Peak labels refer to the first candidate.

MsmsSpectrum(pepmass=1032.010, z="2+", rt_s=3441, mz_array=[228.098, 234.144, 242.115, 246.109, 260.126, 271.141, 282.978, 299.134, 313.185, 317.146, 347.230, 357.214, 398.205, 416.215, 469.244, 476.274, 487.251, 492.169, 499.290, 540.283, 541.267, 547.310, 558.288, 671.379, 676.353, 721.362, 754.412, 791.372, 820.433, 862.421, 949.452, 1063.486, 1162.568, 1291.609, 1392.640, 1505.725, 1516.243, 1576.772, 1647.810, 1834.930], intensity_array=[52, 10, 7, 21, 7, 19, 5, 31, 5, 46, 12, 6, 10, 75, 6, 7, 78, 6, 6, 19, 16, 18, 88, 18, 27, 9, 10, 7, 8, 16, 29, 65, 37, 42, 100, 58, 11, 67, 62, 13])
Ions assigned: 234.14 [y2 +SK], 347.23 [y3 +L], 476.27 [y4 +E], 547.31 [y5 +A], 676.35 [y6 +E], 791.37 [y7 +D], 862.42 [y8 +A], 949.45 [y9 +S], 1063.49 [y10 +N], 1162.57 [y11 +V], 1291.61 [y12 +E], 1392.64 [y13 +T], 1505.73 [y14 +L], 1576.77 [y15 +A], 1647.81 [y16 +A], 246.11 [b2 +[+57.0215]-TS], 317.15 [b3 +A], 416.22 [b4 +V], 487.25 [b5 +A], 558.29 [b6 +A], 671.38 [b7 +L], 228.10 [b2-H2O], 299.13 [b3-H2O], 398.21 [b4-H2O], 469.24 [b5-H2O], 540.28 [b6-H2O], 754.41 [b8-H2O], 313.19 [internal-AVAA], 357.21 [internal-AALT]
ID: [+57.0215]-TSAVAALTEVNSADEAELSK
Confidence in the match: 45%
Other contenders: none in contention
Observed mass: 2062.005 Da

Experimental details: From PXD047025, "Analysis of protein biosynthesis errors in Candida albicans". Sample origin: Candida albicans. Conditions of this sample: strain: T0; genotype: wild type; material: cells; medium: YPD; time: exponential phase (OD 1.0-1.5). Digest: trypsin. Run on Q Exactive.